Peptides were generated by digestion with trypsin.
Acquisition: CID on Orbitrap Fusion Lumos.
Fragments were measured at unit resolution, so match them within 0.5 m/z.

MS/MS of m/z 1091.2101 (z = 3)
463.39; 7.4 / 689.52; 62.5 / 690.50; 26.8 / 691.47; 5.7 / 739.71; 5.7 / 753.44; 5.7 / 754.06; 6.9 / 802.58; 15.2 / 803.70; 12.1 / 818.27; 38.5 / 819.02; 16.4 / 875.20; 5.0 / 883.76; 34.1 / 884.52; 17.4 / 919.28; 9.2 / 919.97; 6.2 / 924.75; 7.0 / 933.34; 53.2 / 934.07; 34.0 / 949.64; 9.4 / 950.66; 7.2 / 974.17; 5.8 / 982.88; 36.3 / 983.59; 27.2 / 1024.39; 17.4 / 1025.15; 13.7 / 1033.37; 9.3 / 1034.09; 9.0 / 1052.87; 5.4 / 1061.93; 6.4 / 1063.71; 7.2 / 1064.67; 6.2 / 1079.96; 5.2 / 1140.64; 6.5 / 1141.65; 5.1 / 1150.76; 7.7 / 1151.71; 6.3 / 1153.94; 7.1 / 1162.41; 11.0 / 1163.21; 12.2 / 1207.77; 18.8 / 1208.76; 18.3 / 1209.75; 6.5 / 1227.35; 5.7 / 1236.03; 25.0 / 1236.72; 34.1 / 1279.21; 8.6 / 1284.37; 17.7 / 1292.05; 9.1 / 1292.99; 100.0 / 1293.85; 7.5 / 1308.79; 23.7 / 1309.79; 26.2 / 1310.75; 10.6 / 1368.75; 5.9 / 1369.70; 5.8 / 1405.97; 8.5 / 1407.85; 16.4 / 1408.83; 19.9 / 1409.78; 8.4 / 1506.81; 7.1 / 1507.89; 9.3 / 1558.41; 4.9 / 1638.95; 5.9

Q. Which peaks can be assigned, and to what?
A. 463.39 is y(2) | 689.52 is y(4) | 802.58 is y(5) | 949.64 is y(6) | 1063.71 is y(7) | 1150.76 is y(8) | 1207.77 is y(9) | 1308.79 is y(10) | 1407.85 is y(11) | 1506.81 is y(12) | 1140.64 is b(8) | 1368.75 is b(11) | 753.44 is b(12)++ | 818.27 is b(13)++ | 883.76 is b(14)++ | 933.34 is b(15)++ | 982.88 is b(16)++ | 1033.37 is b(17)++ | 1162.41 is b(20)++ | 1236.03 is b(21)++ | 1292.05 is b(22)++ | 1236.72 is b(9)-H2O | 950.66 is y(6) isotope | 1141.65 is b(8) isotope | 1151.71 is y(8) isotope | 1369.70 is b(11) isotope

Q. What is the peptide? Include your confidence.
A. [TMT6plex]-YSINSC[Carbamidomethyl]SVNGGHEMVVTGSNFLPESK[TMT6plex], near certain

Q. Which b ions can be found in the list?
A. b8, b11, b12, b13, b14, b15, b16, b17, b20, b21 and b22.

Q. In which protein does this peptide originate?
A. Nuclear factor of activated T-cells, cytoplasmic 3 (NFATC3, Q12968), residues 605 to 630.